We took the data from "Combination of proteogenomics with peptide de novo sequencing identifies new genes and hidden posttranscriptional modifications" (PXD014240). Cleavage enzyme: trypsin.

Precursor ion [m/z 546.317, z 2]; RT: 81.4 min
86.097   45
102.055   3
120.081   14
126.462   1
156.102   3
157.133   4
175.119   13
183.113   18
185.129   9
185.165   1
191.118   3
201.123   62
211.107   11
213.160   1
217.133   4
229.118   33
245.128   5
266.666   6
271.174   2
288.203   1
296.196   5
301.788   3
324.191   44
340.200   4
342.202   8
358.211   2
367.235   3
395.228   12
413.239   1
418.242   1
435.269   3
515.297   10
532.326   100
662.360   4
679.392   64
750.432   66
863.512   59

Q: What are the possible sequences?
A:
#1 EVLAFPFLR [99%]

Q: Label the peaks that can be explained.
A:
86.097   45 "immonium L/I"
102.055   3 "a1"
120.081   14 "immonium F"
126.462   1 "unassigned"
156.102   3 "unassigned"
157.133   4 "int(LA-28)"
175.119   13 "y1"
183.113   18 "unassigned"
185.129   9 "int(LA)"
185.165   1 "int(VL-28)"
191.118   3 "unassigned"
201.123   62 "a2"
211.107   11 "b2-18"
213.160   1 "int(VL)"
217.133   4 "int(FP-28)"
229.118   33 "b2"
245.128   5 "int(FP)"
266.666   6 "y4^2"
271.174   2 "y2-17"
288.203   1 "y2"
296.196   5 "unassigned"
301.788   3 "unassigned"
324.191   44 "b3-18"
340.200   4 "y5^2"
342.202   8 "b3"
358.211   2 "int(PFL)"
367.235   3 "unassigned"
395.228   12 "b4-18"
413.239   1 "b4"
418.242   1 "y3-17"
435.269   3 "y3"
515.297   10 "y4-17"
532.326   100 "y4"
662.360   4 "y5-17"
679.392   64 "y5"
750.432   66 "y6"
863.512   59 "y7"